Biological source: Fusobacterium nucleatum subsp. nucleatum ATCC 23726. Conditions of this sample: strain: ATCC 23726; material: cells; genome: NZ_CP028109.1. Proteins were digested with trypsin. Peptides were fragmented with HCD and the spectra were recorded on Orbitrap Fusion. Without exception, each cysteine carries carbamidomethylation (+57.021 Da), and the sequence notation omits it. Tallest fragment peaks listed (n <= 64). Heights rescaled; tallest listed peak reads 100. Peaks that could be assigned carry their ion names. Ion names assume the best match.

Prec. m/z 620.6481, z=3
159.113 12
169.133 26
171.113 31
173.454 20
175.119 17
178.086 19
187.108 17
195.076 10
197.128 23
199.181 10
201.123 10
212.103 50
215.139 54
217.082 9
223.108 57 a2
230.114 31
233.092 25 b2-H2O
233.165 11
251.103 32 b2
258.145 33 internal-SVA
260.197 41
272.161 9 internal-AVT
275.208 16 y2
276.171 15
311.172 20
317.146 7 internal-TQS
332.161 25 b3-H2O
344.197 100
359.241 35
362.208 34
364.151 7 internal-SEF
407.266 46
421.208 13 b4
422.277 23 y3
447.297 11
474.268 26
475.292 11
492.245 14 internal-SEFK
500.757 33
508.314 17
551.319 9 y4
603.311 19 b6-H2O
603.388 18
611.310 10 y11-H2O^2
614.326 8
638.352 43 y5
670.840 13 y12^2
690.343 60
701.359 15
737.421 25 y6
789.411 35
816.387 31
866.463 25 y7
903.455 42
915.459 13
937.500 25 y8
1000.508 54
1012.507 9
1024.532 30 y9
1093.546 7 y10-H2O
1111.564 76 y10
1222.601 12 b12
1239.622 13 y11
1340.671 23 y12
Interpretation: YSVAVTQSSAEVSEFKK, probability 0.90
PTMs: none
Elemental formula: C82H130N20O29
Monoisotopic mass: 1858.9313 Da
Mass error: -4.7 ppm
Matched intensity: 37%
Backbone bonds with an ion: 13 of 16
Protein: Uncharacterized protein (HMPREF0397_1323, D5RDN8)
Neutral mass: 1858.922 Da
Residues the ladder does not order: Y1-S2, V3-A4